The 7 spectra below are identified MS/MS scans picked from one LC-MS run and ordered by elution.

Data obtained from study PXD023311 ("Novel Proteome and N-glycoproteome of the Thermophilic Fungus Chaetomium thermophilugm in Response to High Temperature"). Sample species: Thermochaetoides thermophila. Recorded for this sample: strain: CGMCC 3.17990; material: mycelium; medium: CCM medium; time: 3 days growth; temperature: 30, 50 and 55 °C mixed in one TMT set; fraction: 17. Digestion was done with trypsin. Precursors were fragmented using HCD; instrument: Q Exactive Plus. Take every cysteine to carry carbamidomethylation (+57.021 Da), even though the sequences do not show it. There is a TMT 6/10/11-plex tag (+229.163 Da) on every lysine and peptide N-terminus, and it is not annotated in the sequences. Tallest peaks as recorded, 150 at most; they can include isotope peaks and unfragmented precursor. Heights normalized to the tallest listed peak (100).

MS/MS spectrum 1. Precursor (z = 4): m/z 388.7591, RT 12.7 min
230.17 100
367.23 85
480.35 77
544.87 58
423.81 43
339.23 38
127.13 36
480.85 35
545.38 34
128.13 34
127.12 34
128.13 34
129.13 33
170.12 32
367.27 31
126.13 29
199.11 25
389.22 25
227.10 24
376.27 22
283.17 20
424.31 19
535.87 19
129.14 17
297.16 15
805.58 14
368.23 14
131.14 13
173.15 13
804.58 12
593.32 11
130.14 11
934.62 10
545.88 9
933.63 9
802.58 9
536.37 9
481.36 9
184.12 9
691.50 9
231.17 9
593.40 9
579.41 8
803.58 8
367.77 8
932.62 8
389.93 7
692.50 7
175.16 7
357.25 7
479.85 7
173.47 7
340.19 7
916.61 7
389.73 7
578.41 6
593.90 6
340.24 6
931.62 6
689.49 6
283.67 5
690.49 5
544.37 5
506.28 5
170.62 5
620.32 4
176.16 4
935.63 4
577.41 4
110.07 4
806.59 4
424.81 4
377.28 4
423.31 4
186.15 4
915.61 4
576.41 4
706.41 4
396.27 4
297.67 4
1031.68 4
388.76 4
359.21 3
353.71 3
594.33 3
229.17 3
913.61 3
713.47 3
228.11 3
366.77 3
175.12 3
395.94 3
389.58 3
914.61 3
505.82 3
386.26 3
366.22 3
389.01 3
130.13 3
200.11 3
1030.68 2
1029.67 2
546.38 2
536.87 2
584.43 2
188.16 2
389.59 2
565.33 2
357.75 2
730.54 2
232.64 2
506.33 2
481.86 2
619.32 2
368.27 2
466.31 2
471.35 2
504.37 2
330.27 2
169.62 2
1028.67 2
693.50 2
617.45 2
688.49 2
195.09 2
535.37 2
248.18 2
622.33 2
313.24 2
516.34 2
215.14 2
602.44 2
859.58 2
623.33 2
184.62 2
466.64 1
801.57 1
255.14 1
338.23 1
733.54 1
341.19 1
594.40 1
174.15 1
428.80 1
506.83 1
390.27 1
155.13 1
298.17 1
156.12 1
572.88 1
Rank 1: HPELLKK (0.99)
Intensity explained: 72% | Protein: Altered inheritance of mitochondria protein 21 (CTHT_0042770, G0SAM1) | Measured neutral mass: 1551.007 Da | Stretches of unproven order: none
Fragment annotation: H immonium = 110.07, reporter = 126.13, reporter = 127.12, reporter = 127.13, reporter = 128.13, reporter = 128.13, reporter = 129.13, reporter = 129.14, reporter = 130.13, reporter = 130.14, reporter = 131.14, b1^2 = 184.12, b1^2 M+1 = 184.62, internal-PE-CO = 199.11, internal-PE-CO M+1 = 200.11, internal-PE = 227.10, internal-PE M+1 = 228.11, whole tag = 230.17, whole tag M+1 = 231.17, b2^2 = 232.64, b3^2 = 297.16, b3^2 M+1 = 297.67, b3^2 M+2 = 298.17, a1 = 339.23, internal-PEL = 340.19, a1 M+1 = 340.24, internal-PEL M+1 = 341.19, b4^2 = 353.71, b1 = 367.23, y2^2 = 367.27, y2^2 M+1 = 367.77, b1 M+1 = 368.23, y2^2 M+2 = 368.27, y1 = 376.27, y1 M+1 = 377.28, p^4 = 388.76, p^4 M+1 = 389.01, y6^3 = 395.94, y6^3 M+1 = 396.27, y3^2 = 423.81, y3^2 M+1 = 424.31, y3^2 M+2 = 424.81, internal-LK = 471.35, y4^2 = 480.35, y4^2 M+1 = 480.85, y4^2 M+2 = 481.36, y4^2 M+3 = 481.86, y5-H2O^2 = 535.87, y5-H2O^2 M+1 = 536.37, y5-H2O^2 M+2 = 536.87, y5^2 = 544.87, y5^2 M+1 = 545.38, y5^2 M+2 = 545.88, y5^2 M+3 = 546.38, a3 = 565.33, internal-LLK = 584.43, b3 = 593.32, y6^2 = 593.40, y6^2 M+1 = 593.90, b3 M+1 = 594.33, y6^2 M+2 = 594.40, b4 = 706.41, internal-ELLK = 713.47, y2 = 733.54

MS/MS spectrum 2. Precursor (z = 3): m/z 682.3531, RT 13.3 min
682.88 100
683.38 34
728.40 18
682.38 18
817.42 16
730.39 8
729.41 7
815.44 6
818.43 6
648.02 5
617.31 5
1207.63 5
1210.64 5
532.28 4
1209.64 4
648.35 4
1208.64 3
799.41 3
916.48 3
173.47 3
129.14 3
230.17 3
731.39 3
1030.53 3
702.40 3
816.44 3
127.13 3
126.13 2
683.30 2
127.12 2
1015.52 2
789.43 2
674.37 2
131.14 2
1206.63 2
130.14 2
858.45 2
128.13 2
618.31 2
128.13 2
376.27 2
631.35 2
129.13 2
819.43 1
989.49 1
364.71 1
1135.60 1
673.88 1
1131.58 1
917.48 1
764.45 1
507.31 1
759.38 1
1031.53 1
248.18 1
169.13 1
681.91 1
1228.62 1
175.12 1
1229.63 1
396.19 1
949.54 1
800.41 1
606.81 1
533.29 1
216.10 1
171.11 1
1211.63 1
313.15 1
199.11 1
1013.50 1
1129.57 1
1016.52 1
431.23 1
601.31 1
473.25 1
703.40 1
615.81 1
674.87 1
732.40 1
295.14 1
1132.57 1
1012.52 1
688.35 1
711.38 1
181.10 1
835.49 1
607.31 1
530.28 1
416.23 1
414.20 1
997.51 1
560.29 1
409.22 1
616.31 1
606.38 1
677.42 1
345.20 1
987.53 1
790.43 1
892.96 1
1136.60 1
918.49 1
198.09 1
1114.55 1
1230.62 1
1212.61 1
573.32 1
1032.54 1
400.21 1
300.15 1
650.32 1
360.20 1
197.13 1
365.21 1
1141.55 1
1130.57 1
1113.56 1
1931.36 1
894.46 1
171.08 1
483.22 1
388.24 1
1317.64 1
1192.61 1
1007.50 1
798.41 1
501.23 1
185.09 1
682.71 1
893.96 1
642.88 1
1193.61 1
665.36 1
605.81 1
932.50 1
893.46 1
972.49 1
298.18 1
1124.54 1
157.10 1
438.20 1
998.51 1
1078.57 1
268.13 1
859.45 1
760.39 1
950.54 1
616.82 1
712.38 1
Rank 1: DQSGLSPTNTSPVTAQGR (0.99)
Intensity explained: 41% | Protein: Acetyltransferase-like protein (CTHT_0045110, G0S9A3) | Measured neutral mass: 2044.037 Da | Stretches of unproven order: Q16-G17
Fragment annotation: reporter = 126.13, reporter = 127.12, reporter = 127.13, reporter = 128.13, reporter = 128.13, reporter = 129.13, reporter = 129.14, reporter = 130.14, reporter = 131.14, internal-SP-CO = 157.10, internal-PV-CO = 169.13, internal-GL = 171.11, y1 = 175.12, internal-PT-H2O = 181.10, internal-SP = 185.09, internal-PV = 197.13, internal-QS-H2O = 198.09, internal-PT = 199.11, internal-QS = 216.10, whole tag = 230.17, internal-PTN-H2O = 295.14, internal-LSP = 298.18, internal-PTN = 313.15, b1 = 345.20, y3 = 360.20, y7^2 = 364.71, y7^2 M+1 = 365.21, internal-PTNT = 414.20, y4 = 431.23, b2 = 473.25, internal-PTNTS = 501.23, y5 = 532.28, y5 M+1 = 533.29, b3 = 560.29, y12-H2O^2 = 605.81, b4 = 617.31, b4 M+1 = 618.31, y6 = 631.35, a5 = 702.40, a5 M+1 = 703.40, y7-NH3 = 711.38, y7-NH3 M+1 = 712.38, y7 = 728.40, y7 M+1 = 729.41, b5 = 730.39, b5 M+1 = 731.39, b5 M+2 = 732.40, a6 = 789.43, a6 M+1 = 790.43, y8-NH3 = 798.41, b6-H2O = 799.41, b6-H2O M+1 = 800.41, y8 = 815.44, y8 M+1 = 816.44, b6 = 817.42, b6 M+1 = 818.43, b6 M+2 = 819.43, y9 = 916.48, y9 M+1 = 917.48, y9 M+2 = 918.49, a8 = 987.53, b8-H2O = 997.51, b8-H2O M+1 = 998.51, y10-H2O = 1012.52, y10-NH3 = 1013.50, b8 = 1015.52, b8 M+1 = 1016.52, y10 = 1030.53, y10 M+1 = 1031.53, y10 M+2 = 1032.54, y11-H2O = 1113.56, y11-NH3 = 1114.55, b9 = 1129.57, b9 M+1 = 1130.57, y11 = 1131.58, b10-H2O = 1212.61, y12 = 1228.62, y12 M+1 = 1229.63, b11 = 1317.64
Likely co-fragmented peptide: GENASAVMK, 2+, precursor 682.88. Ions: y1 = 376.27, b2 = 416.23, y2 = 507.31, b3 = 530.28, b4 = 601.31, y3 = 606.38, y4 = 677.42, b5 = 688.35, b6 = 759.38, y5 = 764.45, y6 = 835.49, b7 = 858.45, y7 = 949.54, b8 = 989.49, y8 = 1078.57

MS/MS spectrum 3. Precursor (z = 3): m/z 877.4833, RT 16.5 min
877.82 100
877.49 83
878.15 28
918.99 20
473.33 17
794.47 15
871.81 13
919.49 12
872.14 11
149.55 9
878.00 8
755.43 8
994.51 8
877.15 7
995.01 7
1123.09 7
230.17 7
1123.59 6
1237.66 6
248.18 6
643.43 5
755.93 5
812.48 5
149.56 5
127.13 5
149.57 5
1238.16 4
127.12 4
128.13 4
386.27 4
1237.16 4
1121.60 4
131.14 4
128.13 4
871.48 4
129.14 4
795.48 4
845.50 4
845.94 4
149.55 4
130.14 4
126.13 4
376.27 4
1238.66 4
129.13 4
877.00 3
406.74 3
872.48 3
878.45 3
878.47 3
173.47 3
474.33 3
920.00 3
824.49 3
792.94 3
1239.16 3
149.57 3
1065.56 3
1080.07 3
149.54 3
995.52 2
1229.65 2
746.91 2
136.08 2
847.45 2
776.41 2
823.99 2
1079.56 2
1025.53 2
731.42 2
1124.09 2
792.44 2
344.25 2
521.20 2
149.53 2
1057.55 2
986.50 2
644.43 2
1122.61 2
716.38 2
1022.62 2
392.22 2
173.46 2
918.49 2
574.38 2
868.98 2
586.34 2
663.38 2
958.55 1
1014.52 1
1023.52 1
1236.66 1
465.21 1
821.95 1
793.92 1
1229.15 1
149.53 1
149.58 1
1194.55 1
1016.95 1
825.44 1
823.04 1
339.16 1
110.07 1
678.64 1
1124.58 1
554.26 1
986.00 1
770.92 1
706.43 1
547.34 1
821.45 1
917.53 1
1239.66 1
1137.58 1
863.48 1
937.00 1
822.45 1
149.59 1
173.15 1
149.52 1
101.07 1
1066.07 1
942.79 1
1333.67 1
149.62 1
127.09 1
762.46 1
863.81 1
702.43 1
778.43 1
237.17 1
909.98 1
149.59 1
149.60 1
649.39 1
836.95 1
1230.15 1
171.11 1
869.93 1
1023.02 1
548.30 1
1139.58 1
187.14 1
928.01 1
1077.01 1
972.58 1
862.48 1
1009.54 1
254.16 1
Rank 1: RPVPDHIPRPDYAEDGIPK (0.99)
Intensity explained: 70% | Protein: Methionine aminopeptidase (CTHT_0017810, G0S2M9) | Measured neutral mass: 2629.428 Da | Stretches of unproven order: P2-D5, H6-I7, P8-R9, P10-D11, Y12-E14
Fragment annotation: H immonium = 110.07, reporter = 126.13, reporter = 127.12, reporter = 127.13, reporter = 128.13, reporter = 128.13, reporter = 129.13, reporter = 129.14, reporter = 130.14, reporter = 131.14, Y immonium = 136.08, internal-GI = 171.11, whole tag = 230.17, y2^2 = 237.17, internal-PR = 254.16, y1 = 376.27, b1 = 386.27, y2 = 473.33, y2 M+1 = 474.33, y4 = 643.43, y4 M+1 = 644.43, b9^2 = 649.39, internal-PDHIPR = 716.38, b11-NH3^2 = 746.91, b11^2 = 755.43, b11^2 M+1 = 755.93, y12^2 = 793.92, b5 = 794.47, b5 M+1 = 795.48, p-H2O^3 = 871.48, p-NH3^3 = 871.81, p-NH3^3 M+1 = 872.14, p-NH3^3 M+2 = 872.48, p^3 = 877.49, p^3 M+1 = 877.82, p^3 M+2 = 878.15, y14-H2O^2 = 909.98, y14^2 = 918.99, y14^2 M+1 = 919.49, y14^2 M+2 = 920.00, b14^2 = 937.00, b15-NH3^2 = 986.00, b15-NH3^2 M+1 = 986.50, b15^2 = 994.51, b15^2 M+1 = 995.01, b15^2 M+2 = 995.52, b16-NH3^2 = 1014.52, b16^2 = 1023.02, b16^2 M+1 = 1023.52, y17-H2O^2 = 1065.56, y17-H2O^2 M+1 = 1066.07, b17^2 = 1079.56, b17^2 M+1 = 1080.07, y8 = 1121.60, y8 M+1 = 1122.61, y18^2 = 1123.09, y18^2 M+1 = 1123.59, y18^2 M+2 = 1124.09, y10 = 1333.67

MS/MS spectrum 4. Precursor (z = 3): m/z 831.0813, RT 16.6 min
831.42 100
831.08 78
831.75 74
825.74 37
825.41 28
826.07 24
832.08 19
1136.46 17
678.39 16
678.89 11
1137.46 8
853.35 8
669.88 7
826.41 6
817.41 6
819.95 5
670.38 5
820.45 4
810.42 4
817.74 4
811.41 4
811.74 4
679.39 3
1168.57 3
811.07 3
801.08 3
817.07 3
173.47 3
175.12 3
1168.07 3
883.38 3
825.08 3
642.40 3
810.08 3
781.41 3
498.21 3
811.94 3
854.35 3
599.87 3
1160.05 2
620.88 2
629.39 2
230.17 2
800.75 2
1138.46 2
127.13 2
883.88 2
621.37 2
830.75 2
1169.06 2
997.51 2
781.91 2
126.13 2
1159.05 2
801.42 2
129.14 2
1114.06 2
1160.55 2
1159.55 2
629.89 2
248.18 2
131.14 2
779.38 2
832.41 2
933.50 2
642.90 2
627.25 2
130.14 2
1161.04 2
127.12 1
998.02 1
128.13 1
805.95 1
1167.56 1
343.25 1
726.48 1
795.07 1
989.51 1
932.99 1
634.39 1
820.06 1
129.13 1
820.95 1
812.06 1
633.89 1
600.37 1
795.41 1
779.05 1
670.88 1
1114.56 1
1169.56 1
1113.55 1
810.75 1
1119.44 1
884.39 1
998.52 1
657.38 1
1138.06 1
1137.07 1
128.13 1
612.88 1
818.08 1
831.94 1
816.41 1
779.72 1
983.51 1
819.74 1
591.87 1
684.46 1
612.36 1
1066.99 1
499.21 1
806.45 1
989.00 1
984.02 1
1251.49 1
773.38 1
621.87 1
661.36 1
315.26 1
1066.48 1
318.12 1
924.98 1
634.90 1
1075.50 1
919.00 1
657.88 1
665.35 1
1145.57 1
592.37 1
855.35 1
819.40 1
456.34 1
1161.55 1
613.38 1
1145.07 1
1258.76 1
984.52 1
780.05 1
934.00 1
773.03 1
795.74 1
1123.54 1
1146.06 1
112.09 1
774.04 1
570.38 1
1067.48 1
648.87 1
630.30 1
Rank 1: ILNRPGGFRDPGEPEEYCR (0.99)
Intensity explained: 80% | Protein: Calmodulin (CTHT_0036700, G0S7L0) | Measured neutral mass: 2490.222 Da | Stretches of unproven order: P5-R9, P11-E13, P14-E15, Y17-C18
Fragment annotation: R-NH3 immonium = 112.09, reporter = 126.13, reporter = 127.12, reporter = 127.13, reporter = 128.13, reporter = 128.13, reporter = 129.13, reporter = 129.14, reporter = 130.14, reporter = 131.14, y1 = 175.12, whole tag = 230.17, a1 = 315.26, y2-NH3 = 318.12, b1 = 343.25, b2 = 456.34, y3 = 498.21, y3 M+1 = 499.21, b3 = 570.38, b9-NH3^2 = 612.36, b9^2 = 620.88, b9^2 M+1 = 621.37, b9^2 M+2 = 621.87, y4 = 627.25, internal-PGGFRD = 630.30, b10-NH3^2 = 669.88, b10-NH3^2 M+1 = 670.38, b10-NH3^2 M+2 = 670.88, b10^2 = 678.39, b10^2 M+1 = 678.89, b10^2 M+2 = 679.39, b4 = 726.48, b13^2 = 819.95, b13^2 M+1 = 820.45, b13^2 M+2 = 820.95, p-H2O^3 = 825.08, p-NH3^3 = 825.41, p-NH3^3 M+1 = 825.74, p-NH3^3 M+2 = 826.07, p-NH3^3 M+3 = 826.41, p^3 = 831.08, p^3 M+1 = 831.42, p^3 M+2 = 831.75, p^3 M+3 = 832.08, y6 = 853.35, y6 M+1 = 854.35, y6 M+2 = 855.35, y15^2 = 883.38, y15^2 M+1 = 883.88, y15^2 M+2 = 884.39, b15^2 = 932.99, b15^2 M+1 = 933.50, b15^2 M+2 = 934.00, b16-NH3^2 = 989.00, b16-NH3^2 M+1 = 989.51, b16^2 = 997.51, b16^2 M+1 = 998.02, b16^2 M+2 = 998.52, y18-NH3^2 = 1066.48, y18-NH3^2 M+1 = 1066.99, y9-NH3 = 1119.44, y9 = 1136.46, y9 M+1 = 1137.46, y9 M+2 = 1138.46, y10 = 1251.49

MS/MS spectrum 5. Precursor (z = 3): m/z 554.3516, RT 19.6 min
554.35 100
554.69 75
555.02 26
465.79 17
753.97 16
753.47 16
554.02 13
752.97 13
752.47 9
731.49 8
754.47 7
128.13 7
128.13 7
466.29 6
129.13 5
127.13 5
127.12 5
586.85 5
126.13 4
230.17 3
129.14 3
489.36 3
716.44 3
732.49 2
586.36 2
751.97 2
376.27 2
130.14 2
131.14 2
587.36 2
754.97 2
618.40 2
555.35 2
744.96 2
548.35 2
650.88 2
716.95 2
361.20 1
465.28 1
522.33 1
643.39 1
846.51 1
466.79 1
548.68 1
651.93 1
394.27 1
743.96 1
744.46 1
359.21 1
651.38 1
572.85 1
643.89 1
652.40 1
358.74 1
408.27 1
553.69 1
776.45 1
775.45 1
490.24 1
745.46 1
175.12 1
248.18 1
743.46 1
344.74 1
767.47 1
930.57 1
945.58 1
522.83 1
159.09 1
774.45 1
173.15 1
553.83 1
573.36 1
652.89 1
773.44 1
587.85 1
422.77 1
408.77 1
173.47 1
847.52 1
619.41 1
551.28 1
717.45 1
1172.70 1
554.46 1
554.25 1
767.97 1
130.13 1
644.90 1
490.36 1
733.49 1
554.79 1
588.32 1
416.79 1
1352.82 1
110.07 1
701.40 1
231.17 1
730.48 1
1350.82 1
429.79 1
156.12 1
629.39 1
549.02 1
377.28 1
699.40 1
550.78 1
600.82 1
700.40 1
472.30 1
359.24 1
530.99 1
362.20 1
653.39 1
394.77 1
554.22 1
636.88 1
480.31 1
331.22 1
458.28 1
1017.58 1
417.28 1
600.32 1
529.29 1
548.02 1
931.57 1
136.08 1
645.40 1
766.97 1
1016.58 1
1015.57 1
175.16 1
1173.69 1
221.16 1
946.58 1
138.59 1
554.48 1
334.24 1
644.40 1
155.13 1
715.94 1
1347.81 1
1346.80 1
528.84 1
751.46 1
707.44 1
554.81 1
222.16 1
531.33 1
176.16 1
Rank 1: EKVDLELK (0.99)
Intensity explained: 72% | Protein: ATP synthase subunit d, mitochondrial (CTHT_0014470, G0S1Q8) | Measured neutral mass: 1660.033 Da | Stretches of unproven order: none
Fragment annotation: reporter = 126.13, reporter = 127.12, reporter = 127.13, reporter = 128.13, reporter = 128.13, reporter = 129.13, reporter = 129.14, reporter = 130.13, reporter = 130.14, reporter = 131.14, whole tag = 230.17, whole tag M+1 = 231.17, a1 = 331.22, b2^2 = 358.74, b1 = 359.21, b2^2 M+1 = 359.24, y1 = 376.27, y1 M+1 = 377.28, b3^2 = 408.27, b3^2 M+1 = 408.77, b4^2 = 465.79, b4^2 M+1 = 466.29, b4^2 M+2 = 466.79, y2 = 489.36, y2 M+1 = 490.36, b5^2 = 522.33, b5^2 M+1 = 522.83, p-H2O^3 = 548.35, p-H2O^3 M+1 = 548.68, p-H2O^3 M+2 = 549.02, p^3 = 554.35, p^3 M+1 = 554.69, p^3 M+2 = 555.02, p^3 M+3 = 555.35, b6^2 = 586.85, b6^2 M+1 = 587.36, b6^2 M+2 = 587.85, y3 = 618.40, y3 M+1 = 619.41, b7^2 = 643.39, b7^2 M+1 = 643.89, y7^2 = 651.93, y4 = 731.49, y4 M+1 = 732.49, y4 M+2 = 733.49, y5 = 846.51, y5 M+1 = 847.52, b4 = 930.57, b4 M+1 = 931.57, y6 = 945.58, y6 M+1 = 946.58, b6 = 1172.70, b6 M+1 = 1173.69

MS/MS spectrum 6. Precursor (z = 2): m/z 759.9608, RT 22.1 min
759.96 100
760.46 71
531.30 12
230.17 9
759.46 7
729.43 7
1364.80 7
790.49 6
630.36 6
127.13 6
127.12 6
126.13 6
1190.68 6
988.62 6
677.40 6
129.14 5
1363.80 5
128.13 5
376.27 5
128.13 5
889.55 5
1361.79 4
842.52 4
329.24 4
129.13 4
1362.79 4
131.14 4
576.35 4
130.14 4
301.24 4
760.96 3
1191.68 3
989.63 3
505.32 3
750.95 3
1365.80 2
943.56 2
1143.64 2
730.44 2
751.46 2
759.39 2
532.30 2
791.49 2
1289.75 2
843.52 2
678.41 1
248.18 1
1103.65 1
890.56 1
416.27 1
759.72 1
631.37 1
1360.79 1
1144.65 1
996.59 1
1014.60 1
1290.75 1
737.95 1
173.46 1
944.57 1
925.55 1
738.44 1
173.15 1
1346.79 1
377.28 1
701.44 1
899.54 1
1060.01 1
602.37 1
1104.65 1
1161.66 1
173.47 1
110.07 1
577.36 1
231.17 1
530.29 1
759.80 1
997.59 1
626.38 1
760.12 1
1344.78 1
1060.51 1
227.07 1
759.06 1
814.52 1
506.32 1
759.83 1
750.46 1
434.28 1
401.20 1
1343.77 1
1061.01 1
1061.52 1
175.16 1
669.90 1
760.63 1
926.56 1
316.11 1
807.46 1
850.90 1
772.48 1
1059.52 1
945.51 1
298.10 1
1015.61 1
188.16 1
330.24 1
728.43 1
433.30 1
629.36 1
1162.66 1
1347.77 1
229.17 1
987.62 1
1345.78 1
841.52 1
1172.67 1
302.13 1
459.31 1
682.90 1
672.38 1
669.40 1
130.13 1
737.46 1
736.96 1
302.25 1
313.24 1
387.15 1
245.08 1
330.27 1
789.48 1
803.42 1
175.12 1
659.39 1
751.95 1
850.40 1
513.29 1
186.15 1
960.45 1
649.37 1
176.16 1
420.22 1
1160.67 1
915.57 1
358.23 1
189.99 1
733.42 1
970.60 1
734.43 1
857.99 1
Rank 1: VSDVVLTAEK (0.99)
Intensity explained: 84% | Protein: Valine--tRNA ligase, mitochondrial (CTHT_0011860, G0S102) | Measured neutral mass: 1517.907 Da | Stretches of unproven order: none
Fragment annotation: reporter = 126.13, reporter = 127.12, reporter = 127.13, reporter = 128.13, reporter = 128.13, reporter = 129.13, reporter = 129.14, reporter = 130.13, reporter = 130.14, reporter = 131.14, whole tag = 230.17, whole tag M+1 = 231.17, a1 = 301.24, internal-SDV = 302.13, a1 M+1 = 302.25, b1 = 329.24, b1 M+1 = 330.24, y1 = 376.27, y1 M+1 = 377.28, internal-SDVV = 401.20, b2 = 416.27, y2 = 505.32, y2 M+1 = 506.32, b3-H2O = 513.29, b3 = 531.30, b3 M+1 = 532.30, y3 = 576.35, y3 M+1 = 577.36, a4 = 602.37, b4 = 630.36, b4 M+1 = 631.37, y4-H2O = 659.39, y4 = 677.40, y4 M+1 = 678.41, a5 = 701.44, b5 = 729.43, b5 M+1 = 730.44, p-H2O^2 = 750.95, p-H2O^2 M+1 = 751.46, p^2 = 759.96, p^2 M+1 = 760.46, p^2 M+2 = 760.96, y5-H2O = 772.48, y5 = 790.49, y5 M+1 = 791.49, a6 = 814.52, b6 = 842.52, b6 M+1 = 843.52, y6 = 889.55, y6 M+1 = 890.56, a7 = 915.57, b7-H2O = 925.55, b7-H2O M+1 = 926.56, b7 = 943.56, b7 M+1 = 944.57, y7 = 988.62, y7 M+1 = 989.63, b8-H2O = 996.59, b8-H2O M+1 = 997.59, b8 = 1014.60, b8 M+1 = 1015.61, y8 = 1103.65, y8 M+1 = 1104.65, b9 = 1143.64, b9 M+1 = 1144.65, y9-H2O = 1172.67, y9 = 1190.68, y9 M+1 = 1191.68

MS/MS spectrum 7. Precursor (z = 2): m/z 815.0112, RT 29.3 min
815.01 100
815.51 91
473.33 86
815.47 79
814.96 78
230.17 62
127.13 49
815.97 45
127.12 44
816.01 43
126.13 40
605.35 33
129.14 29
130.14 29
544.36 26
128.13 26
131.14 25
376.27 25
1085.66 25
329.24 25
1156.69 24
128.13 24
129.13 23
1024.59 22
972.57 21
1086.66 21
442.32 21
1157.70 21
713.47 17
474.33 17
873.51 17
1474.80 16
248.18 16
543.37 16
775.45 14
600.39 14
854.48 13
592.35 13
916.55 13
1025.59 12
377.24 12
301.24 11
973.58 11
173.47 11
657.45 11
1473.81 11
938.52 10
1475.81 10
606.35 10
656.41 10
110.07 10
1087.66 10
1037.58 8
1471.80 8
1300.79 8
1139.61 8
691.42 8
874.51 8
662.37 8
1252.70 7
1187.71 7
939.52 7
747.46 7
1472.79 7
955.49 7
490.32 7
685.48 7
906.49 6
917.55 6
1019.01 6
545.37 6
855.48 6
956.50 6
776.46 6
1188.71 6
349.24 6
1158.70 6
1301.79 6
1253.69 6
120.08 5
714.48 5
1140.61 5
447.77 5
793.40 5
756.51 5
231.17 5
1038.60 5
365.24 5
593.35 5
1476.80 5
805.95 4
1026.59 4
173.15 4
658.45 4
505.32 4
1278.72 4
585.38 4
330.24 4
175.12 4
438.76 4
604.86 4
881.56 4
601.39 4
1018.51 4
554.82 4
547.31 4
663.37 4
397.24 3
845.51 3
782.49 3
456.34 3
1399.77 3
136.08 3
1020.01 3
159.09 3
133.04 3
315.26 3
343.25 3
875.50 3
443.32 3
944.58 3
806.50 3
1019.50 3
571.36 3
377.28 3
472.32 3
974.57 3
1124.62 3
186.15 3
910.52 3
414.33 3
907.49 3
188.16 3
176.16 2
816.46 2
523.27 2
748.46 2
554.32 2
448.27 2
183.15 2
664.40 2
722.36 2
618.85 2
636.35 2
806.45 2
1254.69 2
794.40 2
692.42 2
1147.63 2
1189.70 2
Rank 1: VLTGICVLAPK (0.99)
Intensity explained: 60% | Protein: threonine--tRNA ligase (CTHT_0060580, G0SF27) | Measured neutral mass: 1628.008 Da | Stretches of unproven order: none
Fragment annotation: reporter = 126.13, reporter = 127.12, reporter = 127.13, reporter = 128.13, reporter = 128.13, reporter = 129.13, reporter = 129.14, reporter = 130.14, reporter = 131.14, C(cam) immonium = 133.04, whole tag = 230.17, whole tag M+1 = 231.17, a1 = 301.24, b1 = 329.24, b1 M+1 = 330.24, y1 = 376.27, y1 M+1 = 377.28, a2 = 414.33, b2 = 442.32, b2 M+1 = 443.32, y2 = 473.33, y2 M+1 = 474.33, b3 = 543.37, y3 = 544.36, y3 M+1 = 545.37, b4 = 600.39, b4 M+1 = 601.39, y4 = 657.45, y4 M+1 = 658.45, a5 = 685.48, b5 = 713.47, b5 M+1 = 714.48, y5 = 756.51, p-NH3^2 = 806.50, p^2 = 815.01, p^2 M+1 = 815.51, p^2 M+2 = 816.01, a6 = 845.51, b6 = 873.51, b6 M+1 = 874.51, y6 = 916.55, y6 M+1 = 917.55, a7 = 944.58, b7 = 972.57, b7 M+1 = 973.58, b7 M+2 = 974.57, b8 = 1085.66, b8 M+1 = 1086.66, b8 M+2 = 1087.66, b9 = 1156.69, b9 M+1 = 1157.70, b9 M+2 = 1158.70, y9 = 1187.71, y9 M+1 = 1188.71, y10 = 1300.79, y10 M+1 = 1301.79